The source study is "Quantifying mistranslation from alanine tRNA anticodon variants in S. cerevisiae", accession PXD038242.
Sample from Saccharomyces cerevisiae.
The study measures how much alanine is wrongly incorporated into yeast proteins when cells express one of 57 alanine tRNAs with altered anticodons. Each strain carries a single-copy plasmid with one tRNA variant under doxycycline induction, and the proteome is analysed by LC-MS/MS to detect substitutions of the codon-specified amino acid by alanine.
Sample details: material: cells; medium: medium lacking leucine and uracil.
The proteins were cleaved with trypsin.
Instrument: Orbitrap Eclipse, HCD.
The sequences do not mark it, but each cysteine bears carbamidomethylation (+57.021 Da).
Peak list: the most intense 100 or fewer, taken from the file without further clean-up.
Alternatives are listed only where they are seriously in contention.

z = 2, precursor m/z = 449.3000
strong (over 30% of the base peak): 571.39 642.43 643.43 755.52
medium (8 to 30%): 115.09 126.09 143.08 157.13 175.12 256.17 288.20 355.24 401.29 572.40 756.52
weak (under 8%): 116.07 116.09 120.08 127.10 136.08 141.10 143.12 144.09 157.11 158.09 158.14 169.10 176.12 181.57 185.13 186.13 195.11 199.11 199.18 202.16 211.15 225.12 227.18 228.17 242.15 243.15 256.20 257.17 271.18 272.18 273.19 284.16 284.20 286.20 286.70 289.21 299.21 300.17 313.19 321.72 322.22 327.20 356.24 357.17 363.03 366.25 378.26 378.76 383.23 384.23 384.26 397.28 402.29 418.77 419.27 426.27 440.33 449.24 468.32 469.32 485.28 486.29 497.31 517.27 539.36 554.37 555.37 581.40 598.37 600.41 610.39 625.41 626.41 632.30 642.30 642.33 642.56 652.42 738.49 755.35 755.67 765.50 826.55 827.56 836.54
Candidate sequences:
1. AALAK[+42.0106]LLR | 0.99
Modifications: acetylation on K5
Mass error: +5.2 ppm
Explained intensity: 94%
Bond coverage: 7 of 7
Observed mass: 896.585 Da
Marked peaks: 175.12 = y1, 288.20 = y2, 401.29 = y3, 571.39 = y4, 286.20 = y4²⁺, 642.43 = y5, 321.72 = y5²⁺, 755.52 = y6, 378.26 = y6²⁺, 826.55 = y7, 143.08 = b2, 256.17 = b3, 327.20 = b4, 497.31 = b5, 610.39 = b6, 157.11 = y1-H2O, 158.09 = y1-NH3, 271.18 = y2-NH3, 384.26 = y3-NH3, 554.37 = y4-NH3, 625.41 = y5-NH3, 738.49 = y6-NH3, 115.09 = a2, 228.17 = a3, 299.21 = a4, 157.13 = internal AL-CO, 185.13 = internal AL, 199.18 = internal LL-CO, 227.18 = internal LL, 242.15 = internal AK[+42.0106], 256.20 = internal K[+42.0106]L-CO, 284.20 = internal K[+42.0106]L, 355.24 = internal LAK[+42.0106], 397.28 = internal K[+42.0106]LL, 426.27 = internal ALAK[+42.0106], 468.32 = internal LAK[+42.0106]L, 126.09 = imm K(ac)-NH3, 143.12 = imm K(ac), 116.09 = a2+i, 127.10 = imm K(ac)-NH3+i, 144.09 = b2+i, 158.14 = internal AL-CO+i, 176.12 = y1+i, 186.13 = internal AL+i, 243.15 = internal AK[+42.0106]+i, 257.17 = b3+i, 286.70 = y4²⁺+i, 289.21 = y2+i, 322.22 = y5²⁺+i, 356.24 = internal LAK[+42.0106]+i, 378.76 = y6²⁺+i, 402.29 = y3+i, 469.32 = internal LAK[+42.0106]L+i, 555.37 = y4-NH3+i, 572.40 = y4+i, 626.41 = y5-NH3+i, 643.43 = y5+i, 756.52 = y6+i, 827.56 = y7+i